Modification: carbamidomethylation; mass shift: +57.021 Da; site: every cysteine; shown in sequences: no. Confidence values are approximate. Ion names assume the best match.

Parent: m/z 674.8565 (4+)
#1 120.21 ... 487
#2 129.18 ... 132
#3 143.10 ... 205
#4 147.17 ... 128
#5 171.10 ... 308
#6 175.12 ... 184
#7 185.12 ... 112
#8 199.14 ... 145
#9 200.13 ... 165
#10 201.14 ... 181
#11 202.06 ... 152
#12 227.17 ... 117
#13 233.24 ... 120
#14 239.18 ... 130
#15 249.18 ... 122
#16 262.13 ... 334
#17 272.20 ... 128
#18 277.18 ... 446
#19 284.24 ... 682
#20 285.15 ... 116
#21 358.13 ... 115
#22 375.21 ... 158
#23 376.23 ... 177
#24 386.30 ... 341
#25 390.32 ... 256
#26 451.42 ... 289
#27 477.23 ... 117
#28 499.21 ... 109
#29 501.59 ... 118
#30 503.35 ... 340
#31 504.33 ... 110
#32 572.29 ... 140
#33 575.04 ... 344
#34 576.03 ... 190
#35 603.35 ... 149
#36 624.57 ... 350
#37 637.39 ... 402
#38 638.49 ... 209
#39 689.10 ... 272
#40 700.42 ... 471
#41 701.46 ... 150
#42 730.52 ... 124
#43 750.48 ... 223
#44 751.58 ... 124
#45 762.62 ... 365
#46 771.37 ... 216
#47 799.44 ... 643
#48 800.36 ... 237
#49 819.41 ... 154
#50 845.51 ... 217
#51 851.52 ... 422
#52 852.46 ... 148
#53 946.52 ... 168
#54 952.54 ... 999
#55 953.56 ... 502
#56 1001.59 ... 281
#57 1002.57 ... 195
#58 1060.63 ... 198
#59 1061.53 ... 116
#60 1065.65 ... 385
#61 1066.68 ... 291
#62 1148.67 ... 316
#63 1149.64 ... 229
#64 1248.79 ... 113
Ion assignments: {"147.17": "y1 +K", "262.13": "y2 +D", "390.32": "y4 +GA", "503.35": "y5 +L", "730.52": "y7 +KV", "845.51": "y8 +D", "1001.59": "y10 +GV", "501.59": "y10 2+", "1148.67": "y11 +F", "575.04": "y11 2+", "624.57": "y12 2+ +V", "689.10": "y13 2+ +E", "762.62": "y14 2+ +F", "819.41": "y15 2+ +L", "572.29": "b5", "700.42": "b6 +Q", "799.44": "b7 +V", "946.52": "b8 +F", "1060.63": "b9 +N", "129.18": "y1-H2O", "185.12": "b2-NH3", "120.21": "imm. F", "504.33": "y5 M+1", "701.46": "b6 M+1", "800.36": "b7 M+1", "1002.57": "y10 M+1", "1061.53": "b9 M+1", "1149.64": "y11 M+1"}
Proposed sequence: SNVRDQVFNLFEVFGVDKVLGADK
P(correct): 0.99
Lower-ranked matches: none close
Modifications: none
Formula: C122H190N32O37
Mass error: -0.0 ppm
Intensity explained: 44%
Cleavages seen: 16 of 23
Source protein: Broad-specificity linear acyl-CoA dehydrogenase FadE5 (fadE5, Q3L887)

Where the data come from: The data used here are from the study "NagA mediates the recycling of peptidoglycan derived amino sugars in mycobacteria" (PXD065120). The sample was taken from Mycolicibacterium smegmatis. The protease used was trypsin. Acquisition was done on Orbitrap Fusion. MS2 resolution: low (0.5 m/z tolerance).